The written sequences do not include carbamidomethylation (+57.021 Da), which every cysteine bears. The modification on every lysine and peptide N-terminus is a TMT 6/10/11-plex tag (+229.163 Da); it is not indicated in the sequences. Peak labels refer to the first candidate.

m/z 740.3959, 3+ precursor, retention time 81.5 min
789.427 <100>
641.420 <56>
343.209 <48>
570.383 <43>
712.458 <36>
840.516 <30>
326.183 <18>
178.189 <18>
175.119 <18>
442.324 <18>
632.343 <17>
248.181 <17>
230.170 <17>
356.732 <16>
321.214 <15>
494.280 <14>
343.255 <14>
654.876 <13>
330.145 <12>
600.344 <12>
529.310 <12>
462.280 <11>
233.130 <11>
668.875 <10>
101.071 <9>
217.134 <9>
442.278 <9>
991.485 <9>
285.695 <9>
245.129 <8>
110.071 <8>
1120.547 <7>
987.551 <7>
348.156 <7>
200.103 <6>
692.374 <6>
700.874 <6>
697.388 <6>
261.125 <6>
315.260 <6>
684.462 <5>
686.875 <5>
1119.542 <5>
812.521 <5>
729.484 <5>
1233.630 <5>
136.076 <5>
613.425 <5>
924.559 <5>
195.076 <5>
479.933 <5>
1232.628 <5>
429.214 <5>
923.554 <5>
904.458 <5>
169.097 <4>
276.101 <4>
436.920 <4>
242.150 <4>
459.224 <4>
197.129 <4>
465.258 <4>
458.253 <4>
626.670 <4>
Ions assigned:
y7	789.427
b4	641.420
y3	343.209
b3	570.383
b5	712.458
b6	840.516
y3-NH3	326.183
y1	175.119
b2	442.324
whole tag	230.170
b1	343.255
PYS-H2O internal	330.145
y5	529.310
PY-CO internal	233.130
imm Q	101.071
y4	442.278
y9	991.485
y10+i	1120.547
b7	987.551
PYS internal	348.156
QA internal	200.103
y6	692.374
PY internal	261.125
a1	315.260
a5	684.462
y10	1119.542
a6	812.521
y11+i	1233.630
imm Y	136.076
a4	613.425
b7-CH4SO+i	924.559
y11	1232.628
b7-CH4SO	923.554
y8	904.458
PA internal	169.097
QM[Oxidation] internal	276.101
LQ internal	242.150
VP internal	197.129
Match: LVQAAQM[Oxidation]LQSDPYSVPAR
Confidence: firm
PTMs: oxidation on M7
Formula: C94[13C]4H160N25[15N]O30S
Precursor error: +1.8 ppm
Matched intensity: 71%
Backbone bonds with an ion: 16 of 17
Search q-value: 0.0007
Order not fixed by the main ion series: P16-A17

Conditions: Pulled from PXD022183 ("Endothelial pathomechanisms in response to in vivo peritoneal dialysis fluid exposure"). Source species: Homo sapiens. Enzyme: trypsin. The instrument in this experiment was Q Exactive; ions were fragmented by HCD.